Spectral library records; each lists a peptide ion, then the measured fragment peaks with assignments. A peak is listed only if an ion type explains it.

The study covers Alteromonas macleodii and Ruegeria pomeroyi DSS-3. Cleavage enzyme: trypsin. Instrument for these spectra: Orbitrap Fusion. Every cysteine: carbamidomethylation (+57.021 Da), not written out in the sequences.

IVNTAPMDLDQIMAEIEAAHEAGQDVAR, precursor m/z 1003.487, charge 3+
  m/z: 175.1188, ab: 294, id: y1
  m/z: 185.1646, ab: 427, id: a2
  m/z: 213.1595, ab: 399, id: b2
  m/z: 269.1242, ab: 257, id: int NTA-H2O
  m/z: 287.1345, ab: 220, id: int NTA
  m/z: 327.2021, ab: 220, id: b3
  m/z: 344.1255, ab: 372, id: int PMD
  m/z: 345.2239, ab: 291, id: y3
  m/z: 386.2029, ab: 149, id: int VNTA
  m/z: 410.2390, ab: 337, id: b4-H2O
  m/z: 428.2512, ab: 204, id: b4
  m/z: 457.2083, ab: 157, id: int PMDL
  m/z: 481.2765, ab: 262, id: b5-H2O
  m/z: 499.2885, ab: 129, id: b5
  m/z: 572.2374, ab: 347, id: int PMDLD
  m/z: 645.3319, ab: 200, id: y6
  m/z: 700.2961, ab: 236, id: int PMDLDQ
  m/z: 716.3678, ab: 329, id: y7
  m/z: 845.4103, ab: 255, id: y8
  m/z: 982.4693, ab: 389, id: y9
  m/z: 1053.5085, ab: 335, id: y10
  m/z: 1124.5452, ab: 338, id: y11
  m/z: 1253.5859, ab: 457, id: y12
  m/z: 1255.5941, ab: 1000, id: y23++
  m/z: 1366.6694, ab: 313, id: y13
  m/z: 1495.7086, ab: 294, id: y14
  m/z: 1566.7482, ab: 376, id: y15
  m/z: 1697.7916, ab: 602, id: y16
  m/z: 1810.8669, ab: 175, id: y17
Match probability: 99%

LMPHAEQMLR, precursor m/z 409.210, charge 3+
  m/z: 158.0925, ab: 185, id: y1-NH3
  m/z: 175.1190, ab: 654, id: y1
  m/z: 217.1369, ab: 508, id: a2
  m/z: 271.1764, ab: 83, id: y2-NH3
  m/z: 288.2026, ab: 143, id: y2
  m/z: 329.1470, ab: 67, id: int AEQ
  m/z: 442.7240, ab: 751, id: y7++
  m/z: 491.2486, ab: 254, id: y8++
  m/z: 547.3027, ab: 191, id: y4
  m/z: 550.2740, ab: 339, id: b5
  m/z: 676.3428, ab: 320, id: y5
  m/z: 747.3808, ab: 1000, id: y6
  m/z: 884.4364, ab: 190, id: y7
Match probability: 99%

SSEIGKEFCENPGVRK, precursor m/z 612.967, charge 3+
  m/z: 157.0606, ab: 285, id: b2-H2O
  m/z: 175.0713, ab: 296, id: b2
  m/z: 278.6809, ab: 287, id: y5++
  m/z: 286.1022, ab: 557, id: b3-H2O
  m/z: 304.1129, ab: 285, id: b3
  m/z: 335.7021, ab: 64, id: y6++
  m/z: 459.3041, ab: 255, id: y4
  m/z: 556.3573, ab: 1000, id: y5
  m/z: 670.4012, ab: 303, id: y6
  m/z: 702.3445, ab: 192, id: y12-NH3++
  m/z: 710.8525, ab: 390, id: y12++
  m/z: 767.3929, ab: 170, id: y13++
  m/z: 767.8890, ab: 220, id: y13++ iso1
  m/z: 823.4146, ab: 72, id: y14-NH3++
  m/z: 959.4586, ab: 76, id: y8
  m/z: 1106.5419, ab: 175, id: y9
  m/z: 1235.5840, ab: 186, id: y10
Match probability: 99%

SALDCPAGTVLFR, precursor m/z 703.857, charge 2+
  m/z: 157.1333, ab: 125, id: int AL-CO
  m/z: 158.0922, ab: 27, id: y1-NH3
  m/z: 159.0763, ab: 194, id: b2
  m/z: 169.0969, ab: 60, id: int PA
  m/z: 173.1283, ab: 38, id: int TV-CO
  m/z: 175.1187, ab: 180, id: y1
  m/z: 185.1282, ab: 80, id: int AL
  m/z: 185.1645, ab: 63, id: int VL-CO
  m/z: 201.1231, ab: 45, id: int TV
  m/z: 213.1598, ab: 35, id: int VL
  m/z: 226.1176, ab: 30, id: int PAG
  m/z: 229.1172, ab: 98, id: int LD
  m/z: 248.0695, ab: 29, id: int DC-CO
  m/z: 254.1496, ab: 56, id: b3-H2O
  m/z: 272.1598, ab: 132, id: b3
  m/z: 276.0645, ab: 65, id: int DC
  m/z: 300.1543, ab: 49, id: int ALD
  m/z: 322.1867, ab: 50, id: y2
  m/z: 329.1268, ab: 29, id: int CPA
  m/z: 387.1864, ab: 143, id: b4
  m/z: 389.1485, ab: 70, id: int LDC
  m/z: 430.7526, ab: 83, id: y8++
  m/z: 435.2710, ab: 65, id: y3
  m/z: 502.2585, ab: 28, id: y9-NH3++
  m/z: 510.7665, ab: 89, id: y9++
  m/z: 534.3399, ab: 48, id: y4
  m/z: 635.3881, ab: 34, id: y5
  m/z: 692.4080, ab: 182, id: y6
  m/z: 763.4458, ab: 126, id: y7
  m/z: 842.4897, ab: 51, id: y8-H2O
  m/z: 860.4969, ab: 1000, id: y8
  m/z: 1020.5360, ab: 266, id: y9
  m/z: 1135.5558, ab: 276, id: y10
  m/z: 1248.6400, ab: 29, id: y11
Match probability: 99%